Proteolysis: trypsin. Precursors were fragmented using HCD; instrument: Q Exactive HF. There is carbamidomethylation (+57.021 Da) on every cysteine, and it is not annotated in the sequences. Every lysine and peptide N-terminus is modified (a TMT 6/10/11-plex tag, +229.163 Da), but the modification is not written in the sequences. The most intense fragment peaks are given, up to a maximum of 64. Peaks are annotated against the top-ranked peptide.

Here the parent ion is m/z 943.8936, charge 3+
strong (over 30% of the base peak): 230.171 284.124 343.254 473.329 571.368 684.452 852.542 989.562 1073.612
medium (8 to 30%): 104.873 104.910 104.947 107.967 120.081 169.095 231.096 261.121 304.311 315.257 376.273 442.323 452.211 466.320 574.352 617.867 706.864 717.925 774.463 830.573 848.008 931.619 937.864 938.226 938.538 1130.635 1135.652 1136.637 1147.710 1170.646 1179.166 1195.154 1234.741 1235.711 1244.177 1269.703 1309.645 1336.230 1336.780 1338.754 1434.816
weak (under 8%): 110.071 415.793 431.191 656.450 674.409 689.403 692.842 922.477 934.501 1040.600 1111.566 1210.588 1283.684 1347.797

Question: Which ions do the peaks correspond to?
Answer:
120.081 → immonium F
169.095 → int PA
230.171 → cleaved tag
231.096 → int ET
284.124 → int PAD
315.257 → a1
343.254 → b1
376.273 → y1
415.793 → y3²⁺
431.191 → int PADF
442.323 → b2
452.211 → int PAPAD
466.320 → y4²⁺
473.329 → y2
571.368 → b3
574.352 → y6²⁺
617.867 → y7²⁺
656.450 → a4
674.409 → y8²⁺
684.452 → b4
717.925 → y9²⁺
774.463 → y10²⁺
830.573 → y3
848.008 → y11²⁺
852.542 → b6
931.619 → y4
938.226 → parent-NH3³⁺
989.562 → y14²⁺
1073.612 → y16²⁺
1135.652 → b9
1147.710 → y6
1170.646 → b18-NH3²⁺
1179.166 → b18²⁺
1234.741 → y7
1235.711 → y19-NH3²⁺

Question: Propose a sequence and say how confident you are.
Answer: IVELPAPADFLSLSSETKPK, probability 0.99

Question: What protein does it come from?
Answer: Enhancer of mRNA-decapping protein 4 (Edc4, Q3ZAV8), residues 572 to 591.